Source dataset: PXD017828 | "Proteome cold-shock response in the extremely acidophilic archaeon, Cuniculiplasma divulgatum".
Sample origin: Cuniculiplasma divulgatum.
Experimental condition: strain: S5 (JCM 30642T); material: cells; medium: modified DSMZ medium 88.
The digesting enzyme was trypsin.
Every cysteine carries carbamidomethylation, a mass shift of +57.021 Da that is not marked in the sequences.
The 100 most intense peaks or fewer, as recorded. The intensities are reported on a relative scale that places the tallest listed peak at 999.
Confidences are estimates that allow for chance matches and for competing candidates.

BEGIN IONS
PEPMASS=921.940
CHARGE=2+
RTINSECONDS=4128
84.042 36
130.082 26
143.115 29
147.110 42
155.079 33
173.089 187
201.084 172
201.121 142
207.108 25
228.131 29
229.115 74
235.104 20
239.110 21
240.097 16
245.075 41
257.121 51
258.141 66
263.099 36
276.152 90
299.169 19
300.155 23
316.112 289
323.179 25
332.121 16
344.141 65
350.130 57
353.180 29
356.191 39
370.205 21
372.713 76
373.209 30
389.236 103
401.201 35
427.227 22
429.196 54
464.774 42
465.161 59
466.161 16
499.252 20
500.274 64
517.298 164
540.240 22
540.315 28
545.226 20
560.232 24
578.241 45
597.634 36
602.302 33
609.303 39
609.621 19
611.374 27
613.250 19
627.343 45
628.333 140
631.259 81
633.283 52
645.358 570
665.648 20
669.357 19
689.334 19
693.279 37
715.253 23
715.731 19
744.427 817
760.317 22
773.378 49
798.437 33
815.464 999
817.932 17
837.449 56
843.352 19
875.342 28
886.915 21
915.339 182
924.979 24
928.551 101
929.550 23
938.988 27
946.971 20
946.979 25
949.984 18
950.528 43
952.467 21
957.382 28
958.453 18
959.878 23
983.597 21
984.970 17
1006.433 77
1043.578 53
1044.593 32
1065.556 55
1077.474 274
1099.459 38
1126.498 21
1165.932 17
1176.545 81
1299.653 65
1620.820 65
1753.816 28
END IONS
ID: AEDLDSFDIAVQQLEK + a sodium ion in place of a proton (+21.982 Da) (site open)
Chance of being right: 90%
Also possible: none
From protein: Glutamate dehydrogenase (CPM_1207, A0A1N5V2F4) | Location: 2-17 | Precursor neutral mass: 1841.865 Da
Ion assignments: 173.089 is a2, 201.084 is b2, 245.075 is internal ED, 258.141 is y2-H2O, 276.152 is y2, 299.169 is internal AVQ, 316.112 is b3, 356.191 is internal VQQ, 389.236 is y3, 401.201 is a4, 429.196 is b4, 464.774 is y8++, 499.252 is internal QQLE, 500.274 is y4-NH3, 517.298 is y4, 613.250 is b6-H2O, 627.343 is y5-H2O, 628.333 is y5-NH3, 631.259 is b6, 645.358 is y5, 744.427 is y6, 760.317 is b7-H2O, 798.437 is y7-NH3, 815.464 is y7, 915.339 is b8, 928.551 is y8, 929.550 is y8 iso1, 1065.556 is y9, 1099.459 is b10, 1299.653 is y11, 1753.816 is y15-H2O